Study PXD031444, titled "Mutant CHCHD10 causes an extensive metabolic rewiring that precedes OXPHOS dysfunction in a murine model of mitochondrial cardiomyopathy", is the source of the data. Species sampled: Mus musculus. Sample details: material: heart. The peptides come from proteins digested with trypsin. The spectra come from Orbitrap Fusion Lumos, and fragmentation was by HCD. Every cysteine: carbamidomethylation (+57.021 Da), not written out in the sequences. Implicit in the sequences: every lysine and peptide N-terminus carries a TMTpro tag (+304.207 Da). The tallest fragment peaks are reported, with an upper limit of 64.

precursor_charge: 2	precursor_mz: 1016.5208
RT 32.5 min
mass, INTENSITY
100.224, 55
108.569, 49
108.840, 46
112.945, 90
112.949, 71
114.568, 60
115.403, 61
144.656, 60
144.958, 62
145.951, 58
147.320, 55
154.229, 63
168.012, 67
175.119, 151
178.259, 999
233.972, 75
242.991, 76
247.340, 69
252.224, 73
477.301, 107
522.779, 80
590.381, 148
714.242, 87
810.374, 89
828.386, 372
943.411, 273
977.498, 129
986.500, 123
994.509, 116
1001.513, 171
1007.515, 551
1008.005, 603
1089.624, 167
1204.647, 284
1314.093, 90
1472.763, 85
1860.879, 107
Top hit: TALVERDDFSSGTSSR [good]
Theoretical neutral mass: 2031.0194 Da
Explained intensity: 47%
Backbone bonds with an ion: 5 of 15
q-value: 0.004
Source protein: Glycerol-3-phosphate dehydrogenase, mitochondrial (Gpd2, Q64521)
Position in protein: 95-110
Order taken from the database: T1-A2, V4-D7, F9-S15
Peak labels:
- 1008.005: precursor-NH3++
- 1007.515: precursor-H2O++
- 828.386: y(8)+
- 1204.647: b(8)+
- 943.411: y(9)+
- 1089.624: b(7)+
- 175.119: y(1)+
- 590.381: b(3)+
- 477.301: b(2)+
- 810.374: y(8)-H2O+